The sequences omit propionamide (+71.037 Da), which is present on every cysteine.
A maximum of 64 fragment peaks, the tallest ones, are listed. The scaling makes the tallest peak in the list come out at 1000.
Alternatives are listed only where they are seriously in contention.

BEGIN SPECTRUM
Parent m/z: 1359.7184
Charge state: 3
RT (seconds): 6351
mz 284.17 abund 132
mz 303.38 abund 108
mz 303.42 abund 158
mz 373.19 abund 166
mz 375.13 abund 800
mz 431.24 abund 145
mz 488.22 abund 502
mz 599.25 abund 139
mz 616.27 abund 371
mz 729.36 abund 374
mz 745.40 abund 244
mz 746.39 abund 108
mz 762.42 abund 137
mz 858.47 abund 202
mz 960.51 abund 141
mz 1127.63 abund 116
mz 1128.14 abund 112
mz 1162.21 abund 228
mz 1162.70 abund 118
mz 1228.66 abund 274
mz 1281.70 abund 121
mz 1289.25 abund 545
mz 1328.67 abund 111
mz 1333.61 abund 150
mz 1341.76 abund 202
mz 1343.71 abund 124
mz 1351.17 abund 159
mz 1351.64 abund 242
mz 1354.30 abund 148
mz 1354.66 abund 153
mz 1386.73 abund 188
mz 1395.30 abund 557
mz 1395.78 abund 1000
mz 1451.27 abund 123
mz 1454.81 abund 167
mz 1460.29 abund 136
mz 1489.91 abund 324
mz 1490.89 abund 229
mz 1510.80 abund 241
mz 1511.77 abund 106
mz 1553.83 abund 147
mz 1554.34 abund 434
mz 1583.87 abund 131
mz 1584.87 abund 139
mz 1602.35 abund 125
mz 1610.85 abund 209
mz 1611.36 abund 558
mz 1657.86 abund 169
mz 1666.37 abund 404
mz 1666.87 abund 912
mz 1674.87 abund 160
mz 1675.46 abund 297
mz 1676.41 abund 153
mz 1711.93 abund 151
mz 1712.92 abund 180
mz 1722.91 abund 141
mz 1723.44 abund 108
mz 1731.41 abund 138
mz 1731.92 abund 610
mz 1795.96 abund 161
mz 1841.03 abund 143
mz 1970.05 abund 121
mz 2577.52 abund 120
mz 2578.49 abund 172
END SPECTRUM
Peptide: DQMLQIQNSTEPDPLLATLEKQEIIEQLLSNIFHK (confidence 99%)
Mass error: +4.7 ppm; Share of listed intensity explained: 55%; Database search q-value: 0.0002; Protein's organism: Homo sapiens; Measured neutral mass: 4076.133 Da; Stretches of unproven order: D1-M3, S9-D13, P14-L16, A17-K21, E26-L28, S30-I32, H34-K35
Assignments:
- 284.17: y2
- 373.19: QML internal
- 375.13: b3
- 431.24: y3
- 488.22: b4
- 599.25: b5-NH3
- 616.27: b5
- 729.36: b6
- 745.40: y6
- 858.47: y7
- 1127.63: y19++
- 1228.66: y10
- 1289.25: y22++
- 1341.76: y11
- 1451.27: y25-NH3++
- 1454.81: y12
- 1553.83: y27++
- 1554.34: y27++ M+1
- 1583.87: y13
- 1584.87: y13 M+1
- 1602.35: y28-NH3++
- 1610.85: y28++
- 1611.36: y28++ M+1
- 1657.86: b29-H2O++
- 1666.37: y29-NH3++
- 1666.87: b29++
- 1674.87: y29++
- 1711.93: y14
- 1712.92: y14 M+1
- 1722.91: y30-NH3++
- 1731.41: y30++

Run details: Sample origin: Homo sapiens. Experimental condition: material: anti-Flag immunoprecipitate from whole-cell lysate; extract: Flag affinity pull-down, SDS-PAGE gel bands. Digest: trypsin. MS instrument: Q Exactive HF | fragmentation: HCD.